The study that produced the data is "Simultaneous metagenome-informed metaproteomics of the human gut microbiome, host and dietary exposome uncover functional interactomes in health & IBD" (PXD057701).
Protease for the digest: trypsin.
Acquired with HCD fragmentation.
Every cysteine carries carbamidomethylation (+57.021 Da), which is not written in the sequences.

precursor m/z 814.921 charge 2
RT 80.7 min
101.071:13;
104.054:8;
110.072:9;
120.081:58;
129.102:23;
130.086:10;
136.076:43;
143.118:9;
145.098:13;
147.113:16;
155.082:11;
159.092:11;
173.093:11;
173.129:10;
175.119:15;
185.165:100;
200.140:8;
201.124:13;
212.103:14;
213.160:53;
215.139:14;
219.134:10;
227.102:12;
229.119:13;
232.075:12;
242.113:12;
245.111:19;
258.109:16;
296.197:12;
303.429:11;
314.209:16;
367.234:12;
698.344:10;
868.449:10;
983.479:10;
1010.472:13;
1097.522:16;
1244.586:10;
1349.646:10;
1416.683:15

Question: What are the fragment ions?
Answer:
| m/z | ion |
|---|---|
| 219.134 | y2 +SL |
| 698.344 | y6 |
| 868.449 | y8 +GL |
| 983.479 | y9 +D |
| 1097.522 | y10 +N |
| 1244.586 | y11 +F |
| 1416.683 | y13 +TA |
| 213.160 | b2 +VI |
| 314.209 | b3 +T |
| 201.124 | y2-H2O |
| 296.197 | b3-H2O |
| 367.234 | b4-H2O |
| 185.165 | a2 |
| 145.098 | int TA-CO |
| 155.082 | int TA-H2O |
| 173.093 | int TA |
| 215.139 | int IT |
| 229.119 | int LD |
| 110.072 | immonium H |
| 120.081 | immonium F |

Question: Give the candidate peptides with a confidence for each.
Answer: VITAFNDGLNHLDSL
Posterior probability: 99%

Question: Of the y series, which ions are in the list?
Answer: y2, y6, y8, y9, y10, y11 and y13.

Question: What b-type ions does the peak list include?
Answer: b2 and b3.

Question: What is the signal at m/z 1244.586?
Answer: The ion at m/z 1244.586 is y11, corresponding to the last 11 residues (FNDGLNHLDSL), charge 1+.

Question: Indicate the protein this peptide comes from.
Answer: Hemoglobin subunit beta-1 (Hbb-b1, P02088, Mus musculus), residues 68 to 82; it is shared, with other genes numbering 2.